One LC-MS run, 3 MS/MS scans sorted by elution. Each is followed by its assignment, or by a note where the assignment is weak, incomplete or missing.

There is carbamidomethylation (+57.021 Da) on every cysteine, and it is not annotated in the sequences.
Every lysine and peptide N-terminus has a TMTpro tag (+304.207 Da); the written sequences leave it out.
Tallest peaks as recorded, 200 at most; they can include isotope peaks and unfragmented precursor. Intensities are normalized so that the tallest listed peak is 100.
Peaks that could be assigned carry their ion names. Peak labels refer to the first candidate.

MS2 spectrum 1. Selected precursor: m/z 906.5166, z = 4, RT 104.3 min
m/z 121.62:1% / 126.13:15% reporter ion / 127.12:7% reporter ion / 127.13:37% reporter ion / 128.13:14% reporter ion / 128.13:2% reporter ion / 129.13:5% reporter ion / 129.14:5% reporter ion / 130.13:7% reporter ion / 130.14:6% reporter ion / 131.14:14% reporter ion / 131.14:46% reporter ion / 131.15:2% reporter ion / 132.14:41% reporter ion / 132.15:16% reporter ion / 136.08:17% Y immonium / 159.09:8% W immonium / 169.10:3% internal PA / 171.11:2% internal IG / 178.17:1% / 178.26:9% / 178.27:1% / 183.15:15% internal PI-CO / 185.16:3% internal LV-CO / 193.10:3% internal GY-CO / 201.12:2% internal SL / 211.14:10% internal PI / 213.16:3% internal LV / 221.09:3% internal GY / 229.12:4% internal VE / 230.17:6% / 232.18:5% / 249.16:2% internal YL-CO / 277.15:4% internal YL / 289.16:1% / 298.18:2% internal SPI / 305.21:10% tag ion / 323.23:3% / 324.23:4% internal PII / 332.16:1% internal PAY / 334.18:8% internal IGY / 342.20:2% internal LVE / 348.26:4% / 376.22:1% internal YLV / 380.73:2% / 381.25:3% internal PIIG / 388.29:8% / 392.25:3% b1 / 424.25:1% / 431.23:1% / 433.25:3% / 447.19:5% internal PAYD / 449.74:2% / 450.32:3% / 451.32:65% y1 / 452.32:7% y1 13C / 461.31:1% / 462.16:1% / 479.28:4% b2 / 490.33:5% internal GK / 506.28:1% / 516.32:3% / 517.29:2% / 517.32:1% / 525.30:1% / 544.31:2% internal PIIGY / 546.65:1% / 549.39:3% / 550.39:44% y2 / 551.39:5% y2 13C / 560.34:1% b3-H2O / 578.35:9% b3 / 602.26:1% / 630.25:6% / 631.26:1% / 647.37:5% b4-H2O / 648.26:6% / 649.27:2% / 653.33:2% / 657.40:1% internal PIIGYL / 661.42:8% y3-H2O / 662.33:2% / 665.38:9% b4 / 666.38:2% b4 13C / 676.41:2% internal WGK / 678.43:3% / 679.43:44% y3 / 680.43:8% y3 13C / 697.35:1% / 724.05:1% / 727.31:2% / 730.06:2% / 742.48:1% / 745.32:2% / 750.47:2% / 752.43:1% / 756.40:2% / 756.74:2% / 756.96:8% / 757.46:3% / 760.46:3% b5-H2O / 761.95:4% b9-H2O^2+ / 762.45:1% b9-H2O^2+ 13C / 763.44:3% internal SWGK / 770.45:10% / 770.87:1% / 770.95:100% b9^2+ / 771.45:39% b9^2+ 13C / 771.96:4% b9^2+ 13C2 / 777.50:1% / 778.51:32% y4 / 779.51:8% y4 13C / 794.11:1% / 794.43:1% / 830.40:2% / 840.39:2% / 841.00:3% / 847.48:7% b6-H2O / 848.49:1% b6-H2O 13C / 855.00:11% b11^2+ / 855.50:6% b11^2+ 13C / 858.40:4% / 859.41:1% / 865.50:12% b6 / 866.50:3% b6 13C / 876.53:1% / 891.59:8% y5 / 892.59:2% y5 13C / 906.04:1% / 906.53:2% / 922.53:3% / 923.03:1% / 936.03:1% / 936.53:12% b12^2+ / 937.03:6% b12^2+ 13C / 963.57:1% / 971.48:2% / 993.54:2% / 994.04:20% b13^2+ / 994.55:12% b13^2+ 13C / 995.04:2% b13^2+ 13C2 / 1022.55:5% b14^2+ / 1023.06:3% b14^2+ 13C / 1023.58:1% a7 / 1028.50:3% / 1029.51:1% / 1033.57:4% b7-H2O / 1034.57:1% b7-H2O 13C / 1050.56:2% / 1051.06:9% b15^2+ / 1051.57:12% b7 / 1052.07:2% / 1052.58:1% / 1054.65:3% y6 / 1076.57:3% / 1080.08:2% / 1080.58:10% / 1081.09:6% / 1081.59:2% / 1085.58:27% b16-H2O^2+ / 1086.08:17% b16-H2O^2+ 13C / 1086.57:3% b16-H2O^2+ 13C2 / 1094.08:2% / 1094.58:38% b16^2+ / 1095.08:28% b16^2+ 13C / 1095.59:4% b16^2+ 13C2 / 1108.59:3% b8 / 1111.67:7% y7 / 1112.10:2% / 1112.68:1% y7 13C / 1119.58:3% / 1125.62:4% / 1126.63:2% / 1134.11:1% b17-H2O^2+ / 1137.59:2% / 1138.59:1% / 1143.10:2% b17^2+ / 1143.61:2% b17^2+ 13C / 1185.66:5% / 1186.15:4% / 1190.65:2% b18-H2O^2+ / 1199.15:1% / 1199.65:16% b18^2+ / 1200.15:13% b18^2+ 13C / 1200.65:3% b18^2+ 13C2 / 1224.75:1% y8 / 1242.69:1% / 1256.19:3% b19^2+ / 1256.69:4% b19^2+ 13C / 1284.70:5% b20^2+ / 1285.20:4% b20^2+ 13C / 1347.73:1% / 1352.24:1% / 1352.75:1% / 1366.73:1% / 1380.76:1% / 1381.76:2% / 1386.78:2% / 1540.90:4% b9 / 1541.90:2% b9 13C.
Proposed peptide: SSVSLSWGKPAYDGGSPIIGYLVEVK isolated at M+1
Confidence: 99%

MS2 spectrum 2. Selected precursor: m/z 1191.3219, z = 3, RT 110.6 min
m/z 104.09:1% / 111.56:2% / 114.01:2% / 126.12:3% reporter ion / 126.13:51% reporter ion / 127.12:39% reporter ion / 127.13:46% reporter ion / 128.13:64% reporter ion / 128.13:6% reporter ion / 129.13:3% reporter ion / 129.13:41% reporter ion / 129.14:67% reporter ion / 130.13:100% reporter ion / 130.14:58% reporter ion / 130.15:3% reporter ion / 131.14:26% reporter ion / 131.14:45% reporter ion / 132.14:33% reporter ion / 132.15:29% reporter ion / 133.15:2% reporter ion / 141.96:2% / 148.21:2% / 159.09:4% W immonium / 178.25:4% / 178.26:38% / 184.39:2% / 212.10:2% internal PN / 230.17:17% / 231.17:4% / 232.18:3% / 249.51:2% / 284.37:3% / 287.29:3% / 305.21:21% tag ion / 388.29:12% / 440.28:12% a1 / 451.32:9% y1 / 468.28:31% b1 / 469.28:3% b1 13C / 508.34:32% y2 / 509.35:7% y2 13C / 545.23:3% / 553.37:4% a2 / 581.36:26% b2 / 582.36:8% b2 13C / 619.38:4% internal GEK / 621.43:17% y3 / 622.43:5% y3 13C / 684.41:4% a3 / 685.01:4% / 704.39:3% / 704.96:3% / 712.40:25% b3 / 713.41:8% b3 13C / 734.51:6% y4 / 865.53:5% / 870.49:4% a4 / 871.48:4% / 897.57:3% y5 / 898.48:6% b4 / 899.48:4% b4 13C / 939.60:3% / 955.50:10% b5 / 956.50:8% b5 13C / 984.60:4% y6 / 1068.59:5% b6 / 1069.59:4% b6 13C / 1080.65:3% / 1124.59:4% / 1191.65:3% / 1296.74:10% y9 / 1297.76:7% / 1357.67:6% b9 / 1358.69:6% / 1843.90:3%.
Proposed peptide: YLMWGLSSDLWGEKPNTSYIIGK isolated at M+1
Confidence: 98%

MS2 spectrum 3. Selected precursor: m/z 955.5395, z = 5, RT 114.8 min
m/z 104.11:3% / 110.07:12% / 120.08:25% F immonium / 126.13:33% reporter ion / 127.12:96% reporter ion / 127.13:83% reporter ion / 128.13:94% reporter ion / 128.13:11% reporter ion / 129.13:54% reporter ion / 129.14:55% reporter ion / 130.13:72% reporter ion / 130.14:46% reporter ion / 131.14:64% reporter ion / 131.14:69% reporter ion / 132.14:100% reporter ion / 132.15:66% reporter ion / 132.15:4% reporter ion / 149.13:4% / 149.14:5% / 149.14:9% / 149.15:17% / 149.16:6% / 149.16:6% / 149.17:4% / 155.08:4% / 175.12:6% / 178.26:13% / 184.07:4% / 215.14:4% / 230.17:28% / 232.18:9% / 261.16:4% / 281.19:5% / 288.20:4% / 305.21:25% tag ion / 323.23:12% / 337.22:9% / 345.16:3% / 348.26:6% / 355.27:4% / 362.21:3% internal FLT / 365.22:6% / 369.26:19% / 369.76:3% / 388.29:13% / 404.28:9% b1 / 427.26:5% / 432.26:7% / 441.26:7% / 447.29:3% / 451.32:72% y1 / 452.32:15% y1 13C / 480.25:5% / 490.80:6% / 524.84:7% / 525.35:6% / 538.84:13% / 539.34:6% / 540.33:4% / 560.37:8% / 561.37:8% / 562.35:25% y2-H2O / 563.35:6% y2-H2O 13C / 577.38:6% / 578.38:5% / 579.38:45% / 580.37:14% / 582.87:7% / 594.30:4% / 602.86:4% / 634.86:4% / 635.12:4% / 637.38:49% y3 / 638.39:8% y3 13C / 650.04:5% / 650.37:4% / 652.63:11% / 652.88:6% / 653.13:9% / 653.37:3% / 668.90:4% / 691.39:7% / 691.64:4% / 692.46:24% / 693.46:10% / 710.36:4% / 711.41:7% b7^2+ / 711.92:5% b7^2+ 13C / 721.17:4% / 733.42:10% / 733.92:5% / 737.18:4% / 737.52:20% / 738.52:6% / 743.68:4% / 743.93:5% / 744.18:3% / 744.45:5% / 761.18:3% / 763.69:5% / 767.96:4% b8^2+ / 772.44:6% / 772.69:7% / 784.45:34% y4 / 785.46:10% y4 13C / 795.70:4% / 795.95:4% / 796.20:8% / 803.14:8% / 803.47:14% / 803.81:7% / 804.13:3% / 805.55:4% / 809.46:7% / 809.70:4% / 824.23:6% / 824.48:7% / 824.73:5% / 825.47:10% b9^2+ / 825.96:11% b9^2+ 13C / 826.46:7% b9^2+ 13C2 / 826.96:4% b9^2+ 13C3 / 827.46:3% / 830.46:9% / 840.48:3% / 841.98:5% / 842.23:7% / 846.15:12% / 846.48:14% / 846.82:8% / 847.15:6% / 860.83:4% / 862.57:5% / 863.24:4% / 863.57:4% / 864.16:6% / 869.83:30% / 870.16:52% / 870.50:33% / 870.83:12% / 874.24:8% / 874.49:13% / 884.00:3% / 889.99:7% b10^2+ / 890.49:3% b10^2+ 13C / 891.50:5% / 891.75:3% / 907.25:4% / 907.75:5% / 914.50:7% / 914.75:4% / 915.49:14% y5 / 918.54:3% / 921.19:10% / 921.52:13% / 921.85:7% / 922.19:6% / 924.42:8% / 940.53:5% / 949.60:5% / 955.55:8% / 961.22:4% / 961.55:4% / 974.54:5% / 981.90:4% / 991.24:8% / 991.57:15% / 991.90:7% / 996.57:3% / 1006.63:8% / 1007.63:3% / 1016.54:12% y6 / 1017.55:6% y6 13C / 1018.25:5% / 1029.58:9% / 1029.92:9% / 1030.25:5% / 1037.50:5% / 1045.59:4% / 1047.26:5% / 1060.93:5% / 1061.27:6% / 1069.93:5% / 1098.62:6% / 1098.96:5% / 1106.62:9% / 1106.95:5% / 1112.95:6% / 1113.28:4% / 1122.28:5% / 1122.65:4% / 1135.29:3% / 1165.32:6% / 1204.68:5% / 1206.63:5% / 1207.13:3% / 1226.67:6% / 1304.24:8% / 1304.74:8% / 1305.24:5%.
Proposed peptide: VNVKNEEIDEMIKEAP[Oxidation]GPINFTVFLTMFGEK isolated at M+1
Confidence: 55%
Next best: VNVKNEEIDEM[Oxidation]IKEAPGPINFTVFLTMFGEK isolated at M+1 [30%]
Too few site-determining ions to place the modification firmly.

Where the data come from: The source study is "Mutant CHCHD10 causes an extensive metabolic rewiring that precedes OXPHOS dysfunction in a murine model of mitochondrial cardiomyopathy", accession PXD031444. The specimen is from Mus musculus. Sample details: material: heart. Protease for the digest: trypsin. Instrument: Orbitrap Fusion Lumos (fragmentation by HCD).